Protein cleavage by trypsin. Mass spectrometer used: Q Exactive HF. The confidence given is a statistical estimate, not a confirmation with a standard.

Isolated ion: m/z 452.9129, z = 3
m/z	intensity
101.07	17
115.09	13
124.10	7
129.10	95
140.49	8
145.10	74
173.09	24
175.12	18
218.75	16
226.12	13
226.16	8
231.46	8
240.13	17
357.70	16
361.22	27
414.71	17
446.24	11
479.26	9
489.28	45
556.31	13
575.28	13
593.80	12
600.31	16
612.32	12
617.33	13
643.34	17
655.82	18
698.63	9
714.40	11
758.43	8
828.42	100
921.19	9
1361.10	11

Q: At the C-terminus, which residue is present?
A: Arginine, i.e. R.

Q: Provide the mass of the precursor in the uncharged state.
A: Applying (m/z − 1.00728) × 3 yields 1355.717 Da.

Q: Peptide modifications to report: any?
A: No modification to report.

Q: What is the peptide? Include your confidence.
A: KLEGQSPQQVSR
Est. probability: 0.99

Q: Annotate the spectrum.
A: 175.12 [y1], 361.22 [y3], 489.28 [y4], 617.33 [y5], 714.40 [y6], 357.70 [y6++], 556.31 [b5], 643.34 [b6], 600.31 [y5-NH3], 101.07 [Imm-Q]

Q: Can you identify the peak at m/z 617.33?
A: The peak at m/z 617.33 belongs to y5, i.e. the last 5 residues (QQVSR), charge 1+.

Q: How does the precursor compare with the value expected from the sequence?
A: The calculated m/z is 452.9125, so the error is +0.8 ppm.

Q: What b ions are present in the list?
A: b5 and b6.